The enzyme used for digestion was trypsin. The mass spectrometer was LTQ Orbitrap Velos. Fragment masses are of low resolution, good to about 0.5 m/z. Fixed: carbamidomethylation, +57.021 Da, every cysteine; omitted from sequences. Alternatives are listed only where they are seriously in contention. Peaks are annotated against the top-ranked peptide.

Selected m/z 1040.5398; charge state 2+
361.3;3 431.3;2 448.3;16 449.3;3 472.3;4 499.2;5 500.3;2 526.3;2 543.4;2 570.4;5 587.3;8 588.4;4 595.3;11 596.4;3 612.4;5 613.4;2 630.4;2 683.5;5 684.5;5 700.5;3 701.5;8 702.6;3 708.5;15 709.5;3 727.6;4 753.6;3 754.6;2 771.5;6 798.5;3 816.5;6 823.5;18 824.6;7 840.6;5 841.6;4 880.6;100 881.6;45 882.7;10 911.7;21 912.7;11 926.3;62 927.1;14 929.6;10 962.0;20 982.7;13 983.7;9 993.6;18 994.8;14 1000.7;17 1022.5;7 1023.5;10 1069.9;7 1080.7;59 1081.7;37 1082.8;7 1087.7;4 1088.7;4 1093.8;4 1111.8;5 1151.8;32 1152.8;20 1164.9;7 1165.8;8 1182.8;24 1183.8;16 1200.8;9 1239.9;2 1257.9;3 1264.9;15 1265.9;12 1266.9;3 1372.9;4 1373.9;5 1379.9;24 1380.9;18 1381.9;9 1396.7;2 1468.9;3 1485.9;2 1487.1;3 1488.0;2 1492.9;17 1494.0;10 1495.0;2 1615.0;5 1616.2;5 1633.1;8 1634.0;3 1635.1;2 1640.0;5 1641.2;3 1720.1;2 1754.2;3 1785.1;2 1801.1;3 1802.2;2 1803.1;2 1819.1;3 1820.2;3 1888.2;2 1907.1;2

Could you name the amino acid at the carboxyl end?
Arginine, written R.

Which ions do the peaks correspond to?
361.3 (y3), 431.3 (y4-NH3), 448.3 (y4), 449.3 (y4 iso1), 570.4 (b6-H2O), 588.4 (b6), 595.3 (y5), 596.4 (y5 iso1), 683.5 (b7-H2O), 684.5 (b7-NH3), 701.5 (b7), 702.6 (b7 iso1), 708.5 (y6), 709.5 (y6 iso1), 798.5 (b8-H2O), 816.5 (b8), 823.5 (y7), 824.6 (y7 iso1), 880.6 (y8), 881.6 (y8 iso1), 911.7 (b9-H2O), 912.7 (b9-H2O iso1), 926.3 (y17++), 929.6 (b9), 962.0 (y18++), 982.7 (b10-H2O), 983.7 (b10-H2O iso1), 993.6 (y9), 994.8 (y9 iso1), 1000.7 (b10), 1080.7 (y10), 1081.7 (y10 iso1), 1087.7 (b11), 1151.8 (y11), 1152.8 (y11 iso1), 1182.8 (b12-H2O), 1183.8 (b12-H2O iso1), 1200.8 (b12), 1264.9 (y12), 1265.9 (y12 iso1), 1372.9 (b14), 1379.9 (y13), 1380.9 (y13 iso1), 1468.9 (b15-NH3), 1485.9 (b15), 1492.9 (y14), 1494.0 (y14 iso1), 1615.0 (b16-H2O), 1616.2 (b16-H2O iso1), 1633.1 (b16), 1634.0 (b16 iso1), 1640.0 (y15), 1641.2 (y15 iso1), 1801.1 (b18-H2O), 1802.2 (b18-H2O iso1), 1819.1 (b18), 1820.2 (b18 iso1)

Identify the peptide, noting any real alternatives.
{"ASAPNFLDLASIGDLFSVSR": "99%"}

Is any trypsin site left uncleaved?
It has none.